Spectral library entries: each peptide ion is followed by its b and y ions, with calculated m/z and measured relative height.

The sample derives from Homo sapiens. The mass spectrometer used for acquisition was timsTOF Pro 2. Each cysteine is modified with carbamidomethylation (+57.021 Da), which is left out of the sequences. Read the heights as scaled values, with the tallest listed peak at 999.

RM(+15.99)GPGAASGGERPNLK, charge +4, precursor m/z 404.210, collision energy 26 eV
[
361.165 [445] = b3+
435.743 [725] = y8++
479.259 [999] = y9++
514.778 [399] = y10++
515.240 [549] = b5+
578.807 [67] = y12++
586.277 [414] = b6+
870.479 [388] = y8+
957.511 [166] = y9+
1028.548 [124] = y10+
]

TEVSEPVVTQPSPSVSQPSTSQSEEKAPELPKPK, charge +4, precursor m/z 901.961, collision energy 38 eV
[
330.166 [215] = b3+
417.198 [206] = b4+
546.241 [298] = b5+
568.837 [399] = y10++
643.293 [311] = b6+
742.362 [631] = b7+
784.420 [710] = y14++
808.493 [44] = y7+
841.430 [364] = b8+
926.986 [561] = y17++
942.478 [237] = b9+
991.015 [368] = y18++
1034.531 [228] = y19++
1070.536 [434] = b10+
1084.066 [447] = y20++
1127.582 [521] = y21++
1167.589 [592] = b11+
1176.108 [587] = y22++
1219.624 [390] = y23++
1254.621 [197] = b12+
1268.151 [999] = y24++
1332.180 [811] = y25++
1432.238 [175] = y27++
]

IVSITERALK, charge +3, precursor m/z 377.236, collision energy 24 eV
[
300.192 [409] = b3+
359.216 [806] = y6++
415.758 [584] = y7++
459.274 [999] = y8++
487.335 [656] = y4+
508.809 [373] = y9++
616.378 [566] = y5+
717.425 [999] = y6+
830.509 [536] = y7+
870.504 [596] = b8+
917.541 [457] = y8+
]

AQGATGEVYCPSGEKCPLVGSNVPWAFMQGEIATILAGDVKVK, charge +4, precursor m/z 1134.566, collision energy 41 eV
[
374.276 [496] = y3+
615.273 [999] = b7+
771.448 [775] = y15++
877.405 [496] = b9+
1002.961 [434] = b19++
1037.436 [349] = b10+
]

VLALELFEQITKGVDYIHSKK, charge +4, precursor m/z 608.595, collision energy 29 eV
[
284.197 [799] = b3+
587.833 [580] = y10++
612.383 [767] = y5+
694.898 [716] = y12++
758.928 [702] = y13++
890.473 [322] = y7+
896.983 [999] = y15++
953.525 [354] = y16++
989.541 [528] = y8+
1018.047 [470] = y17++
1174.658 [342] = y10+
]

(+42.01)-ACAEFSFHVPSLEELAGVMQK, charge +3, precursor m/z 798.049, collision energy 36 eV
[
345.123 [401] = b3+
406.212 [434] = y3+
474.165 [523] = b4+
505.280 [345] = y4+
562.302 [285] = y5+
621.234 [397] = b5+
633.339 [476] = y6+
700.876 [313] = y13++
708.266 [401] = b6+
746.423 [518] = y7+
759.340 [579] = b13++
842.940 [327] = y15++
855.334 [318] = b7+
875.466 [570] = y8+
886.456 [593] = y16++
915.922 [527] = b16++
944.433 [434] = b17++
959.990 [518] = y17++
992.393 [177] = b8+
1004.508 [350] = y9+
1024.511 [999] = y18++
1059.487 [710] = b19++
1060.030 [341] = y19++
1091.462 [280] = b9+
1140.045 [467] = y20++
1204.624 [173] = y11+
1275.546 [42] = b11+
1301.677 [579] = y12+
1388.630 [527] = b12+
1400.745 [257] = y13+
1517.673 [173] = b13+
]

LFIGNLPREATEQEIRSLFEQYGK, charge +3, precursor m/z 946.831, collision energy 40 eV
[
367.198 [648] = y3+
374.244 [605] = b3+
495.256 [762] = y4+
620.838 [762] = y10++
735.391 [377] = b13++
771.367 [754] = y6+
856.454 [219] = b15++
1108.097 [850] = b19++
1172.618 [745] = b20++
1204.614 [736] = y20++
1233.125 [596] = y21++
1236.648 [193] = b21++
1289.667 [552] = y22++
1318.179 [920] = b22++
1341.716 [237] = b12+
1346.690 [999] = b23++
]

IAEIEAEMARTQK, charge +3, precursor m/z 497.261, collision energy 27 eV
[
314.171 [330] = b3+
376.219 [424] = y3+
432.224 [762] = y7++
467.742 [384] = y8++
557.782 [410] = b10++
588.806 [624] = y10++
603.357 [312] = y5+
653.327 [959] = y11++
688.846 [963] = y12++
734.398 [352] = y6+
756.377 [388] = b7+
863.440 [366] = y7+
887.418 [308] = b8+
934.477 [384] = y8+
1063.520 [999] = y9+
1176.604 [392] = y10+
]